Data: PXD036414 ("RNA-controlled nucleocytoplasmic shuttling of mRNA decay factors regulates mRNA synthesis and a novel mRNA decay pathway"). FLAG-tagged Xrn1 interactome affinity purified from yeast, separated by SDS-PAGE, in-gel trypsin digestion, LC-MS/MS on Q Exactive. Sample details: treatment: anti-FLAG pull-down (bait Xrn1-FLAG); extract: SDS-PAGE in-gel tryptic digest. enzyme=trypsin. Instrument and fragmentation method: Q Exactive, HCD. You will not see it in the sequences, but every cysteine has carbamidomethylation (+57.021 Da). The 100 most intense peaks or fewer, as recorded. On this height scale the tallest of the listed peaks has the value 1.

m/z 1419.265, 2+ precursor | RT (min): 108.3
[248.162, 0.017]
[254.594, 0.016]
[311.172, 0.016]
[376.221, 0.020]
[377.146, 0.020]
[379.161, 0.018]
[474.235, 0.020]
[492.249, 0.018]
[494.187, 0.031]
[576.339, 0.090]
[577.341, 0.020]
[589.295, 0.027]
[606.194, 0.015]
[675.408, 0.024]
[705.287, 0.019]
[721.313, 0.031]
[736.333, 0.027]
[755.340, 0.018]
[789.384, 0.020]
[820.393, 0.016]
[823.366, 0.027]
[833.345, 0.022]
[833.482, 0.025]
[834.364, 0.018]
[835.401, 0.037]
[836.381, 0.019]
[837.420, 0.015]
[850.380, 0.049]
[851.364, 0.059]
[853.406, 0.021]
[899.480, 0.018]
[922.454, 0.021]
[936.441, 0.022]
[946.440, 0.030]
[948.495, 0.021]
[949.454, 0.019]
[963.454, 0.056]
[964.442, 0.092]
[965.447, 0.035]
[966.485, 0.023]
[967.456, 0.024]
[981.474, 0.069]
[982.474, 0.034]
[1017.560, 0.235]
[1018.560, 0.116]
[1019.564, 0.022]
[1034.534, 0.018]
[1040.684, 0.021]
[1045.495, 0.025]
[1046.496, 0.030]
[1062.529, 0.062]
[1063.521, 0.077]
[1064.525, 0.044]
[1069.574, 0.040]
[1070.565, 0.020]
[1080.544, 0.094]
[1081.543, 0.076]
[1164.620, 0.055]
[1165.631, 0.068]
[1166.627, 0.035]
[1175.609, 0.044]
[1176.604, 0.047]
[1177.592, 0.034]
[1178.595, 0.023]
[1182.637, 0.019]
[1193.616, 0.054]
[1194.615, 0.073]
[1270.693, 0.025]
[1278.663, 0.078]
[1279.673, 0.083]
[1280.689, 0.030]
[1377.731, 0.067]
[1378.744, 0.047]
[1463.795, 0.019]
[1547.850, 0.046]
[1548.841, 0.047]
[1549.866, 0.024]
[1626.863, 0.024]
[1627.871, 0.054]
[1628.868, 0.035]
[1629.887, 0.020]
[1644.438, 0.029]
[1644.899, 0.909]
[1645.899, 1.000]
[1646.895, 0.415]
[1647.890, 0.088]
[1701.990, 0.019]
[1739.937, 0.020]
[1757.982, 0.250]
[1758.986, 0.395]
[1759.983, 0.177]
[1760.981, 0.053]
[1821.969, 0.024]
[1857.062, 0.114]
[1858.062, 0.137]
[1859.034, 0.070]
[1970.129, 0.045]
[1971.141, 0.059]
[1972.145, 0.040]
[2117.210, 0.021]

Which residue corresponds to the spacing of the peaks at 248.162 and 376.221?
Spacing 128.059 -> glutamine (Q), residue mass 128.059.

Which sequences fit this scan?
{"GGLTYNDFLVLPGLVNFPSSAVSLQTK": "99%"}

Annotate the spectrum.
- 1645.899: y16+i
- 1644.899: y16
- 1646.895: y16+2i
- 1758.986: y17+i
- 1757.982: y17
- 1017.560: y10
- 1759.983: y17+2i
- 1858.062: y18+i
- 1018.560: y10+i
- 1857.062: y18
- 1080.544: b10
- 964.442: b9-17
- 576.339: y5
- 1647.890: y16+3i
- 1279.673: y12+i
- 1278.663: y12
- 1063.521: b10-17
- 1081.543: b10+i
- 1194.615: b11+i
- 981.474: b9
- 1165.631: a11
- 1377.731: y13
- 1062.529: b10-18
- 851.364: b8-17
- 1971.141: y19+i
- 963.454: b9-18
- 1164.620: y11
- 1627.871: y16-17
- 1193.616: b11
- 1760.981: y17+3i
- 850.380: b8-18
- 1548.841: y15+i
- 1176.604: b11-17
- 1378.744: y13+i
- 1547.850: y15
- 1970.129: y19
- 1064.525: b10-17+i
- 1175.609: b11-18
- 1972.145: y19+2i
- 1166.627: a11+i
- 965.447: b9-17+i
- 1628.868: y16-17+i
- 982.474: b9+i
- 494.187: int. TYND
- 721.313: b7
- 833.482: y8
- 675.408: y6
- 1626.863: y16-18
- 1019.564: y10+2i
- 2117.210: y20
- 376.221: y3
- 474.235: b5-18
- 377.146: int. NDF
- 577.341: y5+i
- 492.249: b5
- 379.161: int. TYN
- 248.162: y2
- 311.172: b4-18

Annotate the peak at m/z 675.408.
m/z 675.408 = y6; the last 6 residues (VSLQTK), charge 1+.